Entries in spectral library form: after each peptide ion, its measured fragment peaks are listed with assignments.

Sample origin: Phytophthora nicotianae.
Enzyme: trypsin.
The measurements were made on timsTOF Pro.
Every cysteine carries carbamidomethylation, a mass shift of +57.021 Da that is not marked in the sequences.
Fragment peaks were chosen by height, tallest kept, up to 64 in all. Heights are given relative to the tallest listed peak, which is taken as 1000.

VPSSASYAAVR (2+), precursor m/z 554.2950
1. 1008.509(1000) y10
2. 911.463(673) y9
3. 1107.583(669) precursor
4. 824.429(428) y8
5. 666.361(228) y6
6. 737.398(151) y7
7. 1089.566(108)
8. 579.330(94) y5
9. 893.443(68) y9-H2O
10. 990.499(54) y10-H2O
11. 921.447(41)
12. 508.217(38)
13. 1072.561(32)
14. 517.230(26)
15. 1044.500(24)
16. 505.265(23)
17. 834.404(23) b9
18. 510.714(22)
19. 430.205(21)
20. 416.261(19) y4
21. 795.358(18)
22. 908.419(17)
23. 507.722(15)
24. 833.308(14)
25. 424.221(14) b5-H2O
26. 991.536(13)
27. 524.208(13)
28. 533.228(12)
29. 677.364(12)
30. 692.327(12) b7
31. 935.462(12)
32. 343.162(12) int PSSA
33. 486.751(12)
34. 1416.630(12)
35. 547.309(11)
36. 593.257(11) int PSSASY
37. 519.768(11)
38. 485.469(11)
39. 433.173(11)
40. 494.203(11)
41. 702.297(11)
Conf.: 99%

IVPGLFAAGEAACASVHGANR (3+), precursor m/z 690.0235
1. 1855.893(1000) y19
2. 1441.662(176) y15
3. 1588.739(135) y16
4. 1299.598(111) y13
5. 1857.898(93)
6. 1370.634(79) y14
7. 1758.837(56) y18
8. 554.279(51) y5
9. 740.383(46) y7
10. 557.299(44)
11. 686.820(42)
12. 486.266(40)
13. 1042.482(32) y10
14. 1381.798(29)
15. 811.422(29) y8
16. 1957.034(28)
17. 652.324(28) y20+++
18. 971.454(24) y9
19. 1702.822(24)
20. 814.413(21)
21. 1113.525(21) y11
22. 417.219(18) y4
23. 743.375(15)
24. 880.424(13)
25. 1045.502(13)
26. 720.342(13)
27. 415.236(12) int PGLF
28. 1242.556(12) y12
29. 619.301(10) y19+++
30. 387.237(10)
31. 885.463(10)
Conf.: 99%

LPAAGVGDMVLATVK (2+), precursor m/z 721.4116
1. 1441.814(1000) precursor
2. 1328.746(250) y14
3. 933.508(193) y9
4. 1089.601(114) y11
5. 1014.587(44)
6. 1161.644(42) y12 iso1
7. 509.308(41) b6
8. 1160.641(40) y12
9. 1095.582(37) b12
10. 1330.718(34)
11. 1032.580(33) y10
12. 1231.666(31) y13
13. 931.571(31)
14. 665.370(30)
15. 1445.550(30)
16. 1423.808(30)
17. 325.225(29)
18. 876.491(23) y8
19. 911.477(22) b10
20. 762.478(22)
21. 1233.686(21)
22. 396.227(20) int PAAGV
23. 616.352(19)
24. 812.400(18) b9
25. 569.294(16)
26. 670.350(16)
27. 618.272(15)
28. 481.318(15) a6
29. 586.313(15)
30. 837.562(14)
31. 531.351(14) y5
32. 868.456(14)
33. 1213.661(13) y13-H2O
34. 682.362(12)
35. 410.231(12)
36. 397.225(12)
37. 968.515(11)
38. 801.490(10)
39. 692.444(10)
40. 560.277(10)
Conf.: 99%

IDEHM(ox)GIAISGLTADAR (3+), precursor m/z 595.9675
1. 790.408(1000) y8
2. 883.401(933) b8
3. 533.271(729) y5
4. 703.376(651) y7
5. 623.183(340)
6. 812.360(273) b7
7. 646.353(199) y6
8. 771.352(188)
9. 772.398(186) y8-H2O
10. 432.224(149) y4
11. 996.492(140) b9
12. 246.161(123)
13. 903.491(110) y9
14. 589.967(108) precursor-H2O+++
15. 784.370(104) a7
16. 770.349(98)
17. 1428.662(94)
18. 699.279(92) b6
19. 428.192(86)
20. 503.124(81)
21. 655.290(81)
22. 1627.761(80)
23. 1190.580(76)
24. 1408.755(76)
25. 1140.551(76) b11
26. 542.275(75)
27. 1839.438(72)
28. 998.461(71)
29. 841.358(70)
30. 392.688(70)
31. 974.533(65) y10
32. 489.251(63)
33. 1124.552(63)
34. 855.419(59)
35. 642.257(59) b5
36. 361.183(58) y3
37. 878.490(58)
38. 501.200(57)
39. 837.407(56)
40. 819.408(53) b8-CH4SO
41. 419.209(52)
42. 486.224(47)
43. 453.263(46)
44. 433.852(44)
45. 563.771(43)
46. 351.499(42)
47. 536.254(42)
48. 1354.739(42)
49. 395.716(41)
50. 461.717(41)
51. 905.498(41)
52. 566.242(41)
53. 556.910(39)
54. 768.407(39)
55. 506.754(38)
56. 437.108(38)
57. 737.319(37)
58. 410.161(37)
59. 457.523(37)
60. 570.775(36) b11++
61. 558.150(36)
62. 581.965(36)
63. 430.208(36)
64. 550.257(35)
Conf.: 99%